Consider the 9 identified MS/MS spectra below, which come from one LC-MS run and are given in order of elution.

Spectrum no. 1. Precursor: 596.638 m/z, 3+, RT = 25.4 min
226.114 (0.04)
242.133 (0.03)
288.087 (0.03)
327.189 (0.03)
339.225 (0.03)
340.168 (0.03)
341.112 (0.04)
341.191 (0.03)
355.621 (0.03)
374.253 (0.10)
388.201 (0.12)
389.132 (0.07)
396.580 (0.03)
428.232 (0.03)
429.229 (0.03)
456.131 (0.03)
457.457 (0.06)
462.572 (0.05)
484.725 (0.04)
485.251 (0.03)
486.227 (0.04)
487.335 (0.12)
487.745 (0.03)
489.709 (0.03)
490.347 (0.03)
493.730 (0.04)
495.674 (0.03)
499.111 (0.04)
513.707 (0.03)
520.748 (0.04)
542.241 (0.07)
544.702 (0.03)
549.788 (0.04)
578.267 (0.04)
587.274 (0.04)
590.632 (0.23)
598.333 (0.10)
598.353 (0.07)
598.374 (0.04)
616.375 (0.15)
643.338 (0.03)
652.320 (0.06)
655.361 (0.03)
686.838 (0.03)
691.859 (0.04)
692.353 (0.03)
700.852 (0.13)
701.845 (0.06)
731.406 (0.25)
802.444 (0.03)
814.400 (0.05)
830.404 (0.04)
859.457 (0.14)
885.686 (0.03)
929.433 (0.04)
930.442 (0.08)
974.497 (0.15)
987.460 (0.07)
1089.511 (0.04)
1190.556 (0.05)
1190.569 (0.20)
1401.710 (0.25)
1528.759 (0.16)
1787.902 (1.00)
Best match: KMGAPLTDDGADEIAKR (confident)
Bonds covered: 13 of 16
Peak labels: y6 (731.406), prec-H2O(3+) (590.632), y11 (1190.569), y15 (1528.759), y5 (616.375), y9 (974.497), y8 (859.457), y13(2+) (700.852), y4 (487.335), b4 (388.201), b6 (598.333), y3 (374.253), PLTDD internal (542.241), y12(2+) (652.320), b8 (814.400), b10-H2O(2+) (484.725), b11-NH3(2+) (520.748), y16(2+) (830.404), y10 (1089.511), b9 (929.433), b10(2+) (493.730), y11-NH3(2+) (587.274), y5-H2O (598.374), y13-H2O(2+) (691.859), b2-H2O (242.133), b5 (485.251), b7-H2O(2+) (341.191), y7 (802.444), y9(2+) (487.745), y13-NH3(2+) (692.353)

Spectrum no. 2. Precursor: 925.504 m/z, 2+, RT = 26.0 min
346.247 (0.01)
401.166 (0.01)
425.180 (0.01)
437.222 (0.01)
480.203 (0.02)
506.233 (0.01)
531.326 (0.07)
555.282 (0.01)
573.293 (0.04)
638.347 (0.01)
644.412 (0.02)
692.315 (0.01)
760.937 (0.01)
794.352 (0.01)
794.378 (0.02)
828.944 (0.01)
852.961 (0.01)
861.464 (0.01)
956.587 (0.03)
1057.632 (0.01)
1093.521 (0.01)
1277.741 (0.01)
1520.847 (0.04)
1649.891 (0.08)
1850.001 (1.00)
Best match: TVEKDGYTALQLGAGAKK (probable)
Bonds covered: 8 of 17
Peak labels: prec (1850.001), y16 (1649.891), y6 (531.326), y15 (1520.847), b5 (573.293), y10 (956.587), y7 (644.412), y11 (1057.632), y15(2+) (760.937), y13 (1277.741), y3 (346.247), b5-H2O (555.282)

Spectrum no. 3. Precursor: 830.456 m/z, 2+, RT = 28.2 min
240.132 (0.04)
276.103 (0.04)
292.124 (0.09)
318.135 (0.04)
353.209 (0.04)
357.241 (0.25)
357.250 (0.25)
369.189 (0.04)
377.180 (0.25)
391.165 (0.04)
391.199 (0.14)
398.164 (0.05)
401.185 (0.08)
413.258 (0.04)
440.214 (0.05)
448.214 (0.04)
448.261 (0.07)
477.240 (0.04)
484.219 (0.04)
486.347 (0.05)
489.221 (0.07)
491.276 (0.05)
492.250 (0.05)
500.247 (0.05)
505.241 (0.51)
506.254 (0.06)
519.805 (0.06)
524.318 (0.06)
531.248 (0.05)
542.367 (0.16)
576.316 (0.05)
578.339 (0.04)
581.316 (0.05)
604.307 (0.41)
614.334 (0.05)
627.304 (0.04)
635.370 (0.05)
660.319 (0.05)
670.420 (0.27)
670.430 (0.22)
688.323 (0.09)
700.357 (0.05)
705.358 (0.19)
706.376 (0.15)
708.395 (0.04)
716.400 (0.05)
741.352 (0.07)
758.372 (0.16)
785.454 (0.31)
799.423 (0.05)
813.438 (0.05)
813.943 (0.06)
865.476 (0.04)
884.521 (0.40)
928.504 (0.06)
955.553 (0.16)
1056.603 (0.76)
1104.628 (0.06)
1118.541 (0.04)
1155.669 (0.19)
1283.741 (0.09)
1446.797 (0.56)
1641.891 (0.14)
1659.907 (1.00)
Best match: NVYQVTAVDGAGKPLK (confident)
Bonds covered: 10 of 15
Peak labels: prec (1659.907), y11 (1056.603), y14 (1446.797), b4 (505.241), b5 (604.307), y9 (884.521), y8 (785.454), y7 (670.420), y3 (357.250), b3 (377.180), b6 (705.358), y12 (1155.669), y5 (542.367), b7-H2O (758.372), y10 (955.553), VYQ internal (391.199), y13 (1283.741), b6-NH3 (688.323), y11-H2O(2+) (519.805), a5 (576.316), y12(2+) (578.339), b11 (1118.541)

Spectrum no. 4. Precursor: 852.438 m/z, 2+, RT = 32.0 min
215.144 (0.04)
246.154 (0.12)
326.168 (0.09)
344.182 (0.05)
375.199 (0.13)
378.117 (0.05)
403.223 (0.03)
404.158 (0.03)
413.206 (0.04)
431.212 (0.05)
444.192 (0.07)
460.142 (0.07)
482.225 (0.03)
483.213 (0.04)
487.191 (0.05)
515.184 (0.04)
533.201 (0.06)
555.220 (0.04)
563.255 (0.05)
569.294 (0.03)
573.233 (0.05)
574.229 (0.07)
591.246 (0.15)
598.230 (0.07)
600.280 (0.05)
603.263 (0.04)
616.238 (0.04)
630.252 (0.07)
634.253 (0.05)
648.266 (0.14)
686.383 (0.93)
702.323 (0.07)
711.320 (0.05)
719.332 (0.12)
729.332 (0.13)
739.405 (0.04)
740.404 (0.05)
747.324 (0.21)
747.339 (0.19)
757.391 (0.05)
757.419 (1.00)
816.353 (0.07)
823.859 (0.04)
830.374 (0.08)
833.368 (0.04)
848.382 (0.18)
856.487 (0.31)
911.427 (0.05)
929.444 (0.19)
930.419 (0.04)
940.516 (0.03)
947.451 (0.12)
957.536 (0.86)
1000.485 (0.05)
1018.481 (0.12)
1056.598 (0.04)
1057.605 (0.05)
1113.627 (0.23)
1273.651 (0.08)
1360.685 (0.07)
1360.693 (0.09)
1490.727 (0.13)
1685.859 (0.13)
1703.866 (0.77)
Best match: LTESC(+57.02)GVTVAPTIEAR (confident)
Bonds covered: 10 of 15
Peak labels: y7 (757.419), y6 (686.383), y9 (957.536), prec (1703.866), y8 (856.487), y11 (1113.627), b9-H2O (929.444), b7 (747.339), b8 (848.382), b5 (591.246), b6 (648.266), b7-H2O (729.332), y3 (375.199), b9 (947.451), b10 (1018.481), y2 (246.154), b3-H2O (326.168), b8-H2O (830.374), y12 (1273.651), y13 (1360.685), b6-H2O (630.252), y10 iso1 (1057.605), b10-H2O (1000.485), b5-H2O (573.233), b4 (431.212), b3 (344.182), y10 (1056.598), b4-H2O (413.206), y7-H2O (739.405), SC(+57.02)GV internal (404.158), y9-NH3 (940.516)

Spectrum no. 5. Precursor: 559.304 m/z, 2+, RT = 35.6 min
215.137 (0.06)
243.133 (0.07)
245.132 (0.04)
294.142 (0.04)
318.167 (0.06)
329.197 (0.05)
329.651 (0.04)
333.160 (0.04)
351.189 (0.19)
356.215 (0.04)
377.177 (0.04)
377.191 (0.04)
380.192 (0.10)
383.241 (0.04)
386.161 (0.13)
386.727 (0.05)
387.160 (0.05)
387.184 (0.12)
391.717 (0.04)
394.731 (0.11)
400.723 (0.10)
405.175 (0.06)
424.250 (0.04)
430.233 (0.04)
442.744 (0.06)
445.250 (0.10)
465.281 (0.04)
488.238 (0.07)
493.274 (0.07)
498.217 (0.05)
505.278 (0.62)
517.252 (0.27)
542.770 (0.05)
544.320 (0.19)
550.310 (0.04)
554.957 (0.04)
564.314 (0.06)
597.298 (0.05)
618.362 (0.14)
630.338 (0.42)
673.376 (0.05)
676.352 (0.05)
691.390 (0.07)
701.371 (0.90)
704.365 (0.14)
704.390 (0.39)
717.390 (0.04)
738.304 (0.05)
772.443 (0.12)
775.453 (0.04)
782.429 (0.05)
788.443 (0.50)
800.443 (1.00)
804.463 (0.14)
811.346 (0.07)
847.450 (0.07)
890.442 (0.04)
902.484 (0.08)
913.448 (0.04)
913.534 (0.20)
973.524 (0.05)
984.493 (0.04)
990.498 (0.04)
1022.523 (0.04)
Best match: HHEILAVLEG (confident)
Bonds covered: 5 of 9
Peak labels: b7 (800.443), b6 (701.371), b5 (630.338), b4 (517.252), b8 (913.534), b6(2+) (351.189), b3-H2O (386.161), a7 (772.443), HEI internal (380.192), b7(2+) (400.723), HEIL internal (493.274), EI internal (243.133), y3 (318.167), EI-CO internal (215.137), a6 (673.376), b7-H2O (782.429), b7-H2O(2+) (391.717), EIL internal (356.215)

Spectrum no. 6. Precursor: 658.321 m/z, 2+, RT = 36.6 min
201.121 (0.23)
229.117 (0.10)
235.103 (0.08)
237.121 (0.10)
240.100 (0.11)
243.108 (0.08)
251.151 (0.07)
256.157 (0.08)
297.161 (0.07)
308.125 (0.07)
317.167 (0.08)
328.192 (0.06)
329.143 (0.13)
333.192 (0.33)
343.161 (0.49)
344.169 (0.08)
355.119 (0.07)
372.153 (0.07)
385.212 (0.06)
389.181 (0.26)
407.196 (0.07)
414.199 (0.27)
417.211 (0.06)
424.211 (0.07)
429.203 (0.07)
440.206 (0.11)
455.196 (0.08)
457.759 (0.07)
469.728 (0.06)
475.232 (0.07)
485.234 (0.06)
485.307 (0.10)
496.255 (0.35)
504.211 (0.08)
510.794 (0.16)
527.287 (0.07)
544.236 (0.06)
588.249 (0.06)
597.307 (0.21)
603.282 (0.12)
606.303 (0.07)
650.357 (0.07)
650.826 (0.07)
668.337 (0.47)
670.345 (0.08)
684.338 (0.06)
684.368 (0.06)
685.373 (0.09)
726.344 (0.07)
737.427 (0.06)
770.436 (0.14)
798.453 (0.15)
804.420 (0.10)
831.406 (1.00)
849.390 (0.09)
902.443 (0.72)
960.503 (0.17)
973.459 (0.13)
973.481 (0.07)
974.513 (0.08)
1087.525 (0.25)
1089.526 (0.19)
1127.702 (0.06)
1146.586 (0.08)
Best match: DINAAYATYWK (confident)
Bonds covered: 8 of 10
Peak labels: y6 (831.406), y7 (902.443), b3 (343.161), y5 (668.337), y3 (496.255), y2 (333.192), b4 (414.199), y9 (1087.525), a2 (201.121), y4 (597.307), b2 (229.117), y8 (973.481), y6-H2O(2+) (407.196), b5 (485.234)

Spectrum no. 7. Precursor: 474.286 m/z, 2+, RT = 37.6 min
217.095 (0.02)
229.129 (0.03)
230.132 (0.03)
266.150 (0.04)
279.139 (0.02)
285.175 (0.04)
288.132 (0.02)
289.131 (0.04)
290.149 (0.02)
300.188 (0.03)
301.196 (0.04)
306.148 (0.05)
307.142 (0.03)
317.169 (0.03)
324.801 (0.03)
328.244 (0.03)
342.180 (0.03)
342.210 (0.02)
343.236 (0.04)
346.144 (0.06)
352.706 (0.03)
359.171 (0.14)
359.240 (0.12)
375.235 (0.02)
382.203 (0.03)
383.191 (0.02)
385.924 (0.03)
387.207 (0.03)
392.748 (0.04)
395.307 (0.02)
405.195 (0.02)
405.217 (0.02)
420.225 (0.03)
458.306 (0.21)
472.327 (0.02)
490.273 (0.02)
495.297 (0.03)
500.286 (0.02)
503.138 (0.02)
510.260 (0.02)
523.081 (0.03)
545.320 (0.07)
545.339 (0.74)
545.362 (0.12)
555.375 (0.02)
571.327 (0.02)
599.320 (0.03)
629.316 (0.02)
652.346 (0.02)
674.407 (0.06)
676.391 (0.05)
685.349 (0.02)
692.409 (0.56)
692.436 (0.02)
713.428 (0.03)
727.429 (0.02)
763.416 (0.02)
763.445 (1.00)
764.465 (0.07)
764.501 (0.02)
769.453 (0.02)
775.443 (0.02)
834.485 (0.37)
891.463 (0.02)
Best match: LAAFSVLAR (confident)
Bonds covered: 6 of 8
Peak labels: y7 (763.445), y5 (545.339), y6 (692.409), y8 (834.485), y4 (458.306), y3 (359.240), y6-H2O (674.407), y2-NH3 (229.129), b6-H2O (571.327), AAF internal (290.149), b5 (490.273), y3-NH3 (342.210)

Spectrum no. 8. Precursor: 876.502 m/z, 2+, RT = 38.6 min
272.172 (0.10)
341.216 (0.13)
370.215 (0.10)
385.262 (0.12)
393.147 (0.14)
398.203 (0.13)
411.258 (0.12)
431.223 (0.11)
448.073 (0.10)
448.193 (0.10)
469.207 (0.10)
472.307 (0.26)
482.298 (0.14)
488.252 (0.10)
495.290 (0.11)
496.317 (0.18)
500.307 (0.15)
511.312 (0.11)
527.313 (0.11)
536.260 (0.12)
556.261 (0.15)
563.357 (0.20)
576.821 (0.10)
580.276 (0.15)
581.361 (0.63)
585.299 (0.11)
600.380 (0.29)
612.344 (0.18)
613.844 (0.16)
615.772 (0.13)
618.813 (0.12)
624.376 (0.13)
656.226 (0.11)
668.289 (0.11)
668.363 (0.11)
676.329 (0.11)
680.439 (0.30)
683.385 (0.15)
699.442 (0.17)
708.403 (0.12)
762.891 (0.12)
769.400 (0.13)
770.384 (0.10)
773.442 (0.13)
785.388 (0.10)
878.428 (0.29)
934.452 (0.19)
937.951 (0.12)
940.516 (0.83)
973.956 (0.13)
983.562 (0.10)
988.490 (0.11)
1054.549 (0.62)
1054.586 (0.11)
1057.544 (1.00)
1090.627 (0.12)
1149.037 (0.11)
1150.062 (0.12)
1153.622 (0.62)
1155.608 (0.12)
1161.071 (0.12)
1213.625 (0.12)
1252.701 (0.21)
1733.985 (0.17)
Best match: ALTLTVVNPSQSSPLPK (probable)
Bonds covered: 4 of 16
Peak labels: y9 (940.516), b6-H2O (581.361), y11 (1153.622), y10 (1054.549), b7-H2O (680.439), y12 (1252.701), b5 (500.307), b5-H2O (482.298), VNPS internal (398.203), y13-H2O(2+) (668.363)

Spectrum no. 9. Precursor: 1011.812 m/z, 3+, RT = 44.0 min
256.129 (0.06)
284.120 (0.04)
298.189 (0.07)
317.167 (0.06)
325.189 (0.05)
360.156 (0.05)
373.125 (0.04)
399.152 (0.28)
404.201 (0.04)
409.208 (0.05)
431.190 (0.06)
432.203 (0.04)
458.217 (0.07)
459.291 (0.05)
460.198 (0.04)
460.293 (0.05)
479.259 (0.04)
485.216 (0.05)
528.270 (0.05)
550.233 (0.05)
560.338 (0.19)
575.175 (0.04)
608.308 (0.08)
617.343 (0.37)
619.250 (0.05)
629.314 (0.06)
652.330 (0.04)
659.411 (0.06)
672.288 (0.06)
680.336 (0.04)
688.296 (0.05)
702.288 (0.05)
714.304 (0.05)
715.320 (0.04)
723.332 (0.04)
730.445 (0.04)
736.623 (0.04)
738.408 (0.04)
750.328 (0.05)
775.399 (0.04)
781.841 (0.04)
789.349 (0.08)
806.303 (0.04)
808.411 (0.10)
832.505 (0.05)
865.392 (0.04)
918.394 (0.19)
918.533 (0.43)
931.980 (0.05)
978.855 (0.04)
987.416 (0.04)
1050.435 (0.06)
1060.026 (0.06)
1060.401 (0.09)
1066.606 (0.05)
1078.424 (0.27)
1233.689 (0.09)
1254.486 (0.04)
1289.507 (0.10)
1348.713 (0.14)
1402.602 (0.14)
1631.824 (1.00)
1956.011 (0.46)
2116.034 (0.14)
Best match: LDLADC(+57.02)TEC(+57.02)PGGLPGEDPAFSTAVTALGAK (probable)
Bonds covered: 14 of 29
Peak labels: y17 (1631.824), y21 (1956.011), y10 (918.533), y13(2+) (617.343), PGED internal (399.152), b9 (1078.424), y6 (560.338), b8 (918.394), y14 (1348.713), b13 (1402.602), y22 (2116.034), b12 (1289.507), y13 (1233.689), b9-H2O (1060.401), b7 (789.349), y7 (659.411), b6 (688.296), PGGL internal (325.189), y5 (459.291), b5 (528.270), y8 (730.445), PGGLPG internal (479.259)

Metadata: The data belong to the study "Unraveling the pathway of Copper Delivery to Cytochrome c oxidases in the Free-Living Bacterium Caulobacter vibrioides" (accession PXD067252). Species of origin: Caulobacter vibrioides NA1000. Conditions of this sample: strain: NA1000; material: whole cells. enzyme=trypsin. Spectrometer: timsTOF Pro.